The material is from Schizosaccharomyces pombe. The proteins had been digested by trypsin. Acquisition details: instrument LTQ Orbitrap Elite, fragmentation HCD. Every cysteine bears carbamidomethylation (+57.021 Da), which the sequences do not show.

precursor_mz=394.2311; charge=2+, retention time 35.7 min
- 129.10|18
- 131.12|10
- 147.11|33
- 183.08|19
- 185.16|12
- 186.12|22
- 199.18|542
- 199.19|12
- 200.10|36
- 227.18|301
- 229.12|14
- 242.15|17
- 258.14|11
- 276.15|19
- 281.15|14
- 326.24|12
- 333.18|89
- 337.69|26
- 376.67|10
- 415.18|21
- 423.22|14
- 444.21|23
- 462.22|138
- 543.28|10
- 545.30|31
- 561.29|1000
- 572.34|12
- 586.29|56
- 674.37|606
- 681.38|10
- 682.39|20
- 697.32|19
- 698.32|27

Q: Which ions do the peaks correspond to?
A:
147.11 y1
276.15 y2
333.18 y3
462.22 y4
561.29 y5
281.15 y5 2+
674.37 y6
337.69 y6 2+
227.18 b2
326.24 b3
129.10 y1-H2O
258.14 y2-H2O
444.21 y4-H2O
543.28 y5-H2O
199.18 a2
229.12 VE internal
415.18 VEGE internal

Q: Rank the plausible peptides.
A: ILVEGEK
Conf.: 0.99
Close rivals: none close

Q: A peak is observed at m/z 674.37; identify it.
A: That's y6 at m/z 674.37, in other words the last 6 residues (LVEGEK), charge 1+.